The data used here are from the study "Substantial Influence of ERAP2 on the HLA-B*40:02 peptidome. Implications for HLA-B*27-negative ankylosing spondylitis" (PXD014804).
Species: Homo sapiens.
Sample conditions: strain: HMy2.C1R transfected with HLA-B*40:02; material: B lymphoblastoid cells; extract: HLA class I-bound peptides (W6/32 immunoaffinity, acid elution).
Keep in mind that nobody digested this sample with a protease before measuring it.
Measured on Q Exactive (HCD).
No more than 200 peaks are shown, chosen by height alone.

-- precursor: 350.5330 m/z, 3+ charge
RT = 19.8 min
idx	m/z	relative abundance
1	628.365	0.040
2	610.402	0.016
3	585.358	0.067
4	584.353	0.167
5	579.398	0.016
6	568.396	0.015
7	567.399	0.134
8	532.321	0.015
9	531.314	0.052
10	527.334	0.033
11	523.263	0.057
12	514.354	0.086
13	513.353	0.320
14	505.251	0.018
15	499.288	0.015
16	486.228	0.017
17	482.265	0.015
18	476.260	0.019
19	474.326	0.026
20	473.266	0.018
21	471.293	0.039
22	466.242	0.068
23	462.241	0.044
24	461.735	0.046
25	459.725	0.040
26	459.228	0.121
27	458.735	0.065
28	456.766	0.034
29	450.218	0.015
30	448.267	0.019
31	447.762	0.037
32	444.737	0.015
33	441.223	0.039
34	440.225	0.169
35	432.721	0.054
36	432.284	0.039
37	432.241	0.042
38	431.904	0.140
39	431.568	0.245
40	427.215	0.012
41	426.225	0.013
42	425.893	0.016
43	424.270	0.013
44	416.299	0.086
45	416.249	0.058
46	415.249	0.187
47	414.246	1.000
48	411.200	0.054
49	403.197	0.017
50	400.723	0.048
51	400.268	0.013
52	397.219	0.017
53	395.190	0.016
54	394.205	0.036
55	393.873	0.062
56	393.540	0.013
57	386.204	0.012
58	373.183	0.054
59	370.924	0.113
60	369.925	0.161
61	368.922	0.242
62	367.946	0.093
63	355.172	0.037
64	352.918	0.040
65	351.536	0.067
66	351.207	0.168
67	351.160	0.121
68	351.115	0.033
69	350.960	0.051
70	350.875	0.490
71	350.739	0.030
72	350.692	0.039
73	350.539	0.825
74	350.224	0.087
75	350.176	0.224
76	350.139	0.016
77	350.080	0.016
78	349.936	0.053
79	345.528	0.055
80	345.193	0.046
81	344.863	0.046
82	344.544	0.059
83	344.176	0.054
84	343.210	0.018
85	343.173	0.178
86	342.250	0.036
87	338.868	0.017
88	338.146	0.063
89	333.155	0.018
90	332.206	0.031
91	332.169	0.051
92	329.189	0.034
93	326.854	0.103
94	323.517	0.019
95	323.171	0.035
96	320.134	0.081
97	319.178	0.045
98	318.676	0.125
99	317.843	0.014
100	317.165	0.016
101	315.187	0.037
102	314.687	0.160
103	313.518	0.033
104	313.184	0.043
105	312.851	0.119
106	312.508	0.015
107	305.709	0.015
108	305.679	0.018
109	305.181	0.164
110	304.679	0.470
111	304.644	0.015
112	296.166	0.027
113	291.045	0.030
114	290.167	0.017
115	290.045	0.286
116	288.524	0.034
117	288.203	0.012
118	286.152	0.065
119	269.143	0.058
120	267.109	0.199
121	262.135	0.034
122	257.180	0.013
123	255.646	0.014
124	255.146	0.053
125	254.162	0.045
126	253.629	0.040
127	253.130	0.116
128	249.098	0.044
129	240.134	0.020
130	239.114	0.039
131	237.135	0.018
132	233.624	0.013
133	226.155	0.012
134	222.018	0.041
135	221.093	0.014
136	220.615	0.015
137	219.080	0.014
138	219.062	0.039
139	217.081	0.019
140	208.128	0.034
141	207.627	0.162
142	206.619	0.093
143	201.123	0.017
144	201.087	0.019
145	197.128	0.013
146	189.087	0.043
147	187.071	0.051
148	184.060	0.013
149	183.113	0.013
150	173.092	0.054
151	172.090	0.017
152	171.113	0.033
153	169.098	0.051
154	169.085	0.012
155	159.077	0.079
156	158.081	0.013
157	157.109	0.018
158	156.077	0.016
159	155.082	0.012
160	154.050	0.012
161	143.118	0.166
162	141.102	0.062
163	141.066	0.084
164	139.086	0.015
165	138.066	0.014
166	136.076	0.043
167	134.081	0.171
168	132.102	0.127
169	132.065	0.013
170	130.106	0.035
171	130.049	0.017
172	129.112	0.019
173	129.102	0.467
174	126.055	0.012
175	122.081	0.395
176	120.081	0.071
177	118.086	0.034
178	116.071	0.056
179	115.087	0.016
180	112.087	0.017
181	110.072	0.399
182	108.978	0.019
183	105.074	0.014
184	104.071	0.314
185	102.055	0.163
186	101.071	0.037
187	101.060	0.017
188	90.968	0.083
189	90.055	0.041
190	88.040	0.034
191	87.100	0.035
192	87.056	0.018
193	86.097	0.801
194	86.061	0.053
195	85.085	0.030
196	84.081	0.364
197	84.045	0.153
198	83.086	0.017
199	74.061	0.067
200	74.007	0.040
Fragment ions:
90.055: y1
414.246: y4
207.627: y4++
527.334: y5
584.353: y6
456.766: y9++
267.109: b2
338.146: b3
466.242: b4
233.624: b4++
523.263: b5
262.135: b5++
318.676: b6++
397.219: y4-NH3
447.762: y9-H2O++
249.098: b2-H2O
320.134: b3-H2O
505.251: b5-H2O
253.130: b5-H2O++
239.114: a2
386.204: internal EAKG
424.270: internal GLPR
84.045: immonium E-H2O
84.081: immonium K-NH3
86.097: immonium L/I
102.055: immonium E
110.072: immonium H
112.087: immonium R-NH3
129.112: immonium R
85.085: immonium K-NH3 isotope
87.100: immonium L/I isotope
208.128: y4++ isotope
253.629: b5-H2O++ isotope
319.178: b6++ isotope
415.249: y4 isotope
416.249: y4 2nd isotope
448.267: y9-H2O++ isotope
585.358: y6 isotope
ID: HEAKGLPRAA (almost certain, 99%)
Modifications: none
Error: -0.6 ppm
Explained intensity: 30%
Bond coverage: 7 of 9
Protein's organism: Homo sapiens
Residues whose order the peaks leave open: P7-A9